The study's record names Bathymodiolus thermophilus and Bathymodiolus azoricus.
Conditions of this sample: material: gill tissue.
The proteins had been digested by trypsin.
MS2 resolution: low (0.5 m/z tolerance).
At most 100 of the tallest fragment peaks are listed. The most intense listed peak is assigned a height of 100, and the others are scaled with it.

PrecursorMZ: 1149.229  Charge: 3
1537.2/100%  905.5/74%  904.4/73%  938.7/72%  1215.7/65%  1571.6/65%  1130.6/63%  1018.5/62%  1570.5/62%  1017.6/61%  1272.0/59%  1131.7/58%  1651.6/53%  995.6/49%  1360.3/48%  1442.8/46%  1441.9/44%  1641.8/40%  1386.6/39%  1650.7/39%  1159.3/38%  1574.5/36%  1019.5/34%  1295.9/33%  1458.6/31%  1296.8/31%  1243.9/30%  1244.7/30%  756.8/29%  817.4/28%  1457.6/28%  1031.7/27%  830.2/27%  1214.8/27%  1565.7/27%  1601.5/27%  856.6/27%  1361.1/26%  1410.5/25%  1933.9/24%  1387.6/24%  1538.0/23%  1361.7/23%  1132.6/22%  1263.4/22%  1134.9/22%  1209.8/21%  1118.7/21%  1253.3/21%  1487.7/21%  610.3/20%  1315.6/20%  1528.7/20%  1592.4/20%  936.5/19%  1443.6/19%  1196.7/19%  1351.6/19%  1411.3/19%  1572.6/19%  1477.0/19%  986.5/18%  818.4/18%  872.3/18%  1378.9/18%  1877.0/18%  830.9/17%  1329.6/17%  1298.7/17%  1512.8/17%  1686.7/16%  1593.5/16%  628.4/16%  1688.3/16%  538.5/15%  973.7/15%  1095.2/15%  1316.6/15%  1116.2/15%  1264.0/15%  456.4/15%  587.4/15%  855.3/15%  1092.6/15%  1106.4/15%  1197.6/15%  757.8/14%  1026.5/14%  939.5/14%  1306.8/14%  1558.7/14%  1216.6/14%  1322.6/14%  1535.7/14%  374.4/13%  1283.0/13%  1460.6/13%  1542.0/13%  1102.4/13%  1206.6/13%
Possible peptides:
- DLAGN[+0.9840]GVVESSNNQAIDTM[+15.9949]APTLIISDDNVGAVK: 95%
Modified residues: deamidation on N5 and oxidation on M19; Theoretical neutral mass: 3444.6566 Da; Explained intensity: 33%; Backbone bonds with an ion: 16 of 33
Peak assignments: 374.4 y4, 587.4 y6, 817.4 y8, 904.4 y9, 1017.6 y10, 1130.6 y11, 1243.9 y12, 1441.9 y14, 1512.8 y15, 938.7 y18++, 1295.9 y25++, 1360.3 y26++, 628.4 b7, 1386.6 b14, 1457.6 b15, 1933.9 b19, 1272.0 b25++, 1315.6 b26++, 1537.2 b30++, 1650.7 b33++, 610.3 b7-H2O, 818.4 y8 M+1, 1387.6 b14 M+1, 1442.8 y14 M+1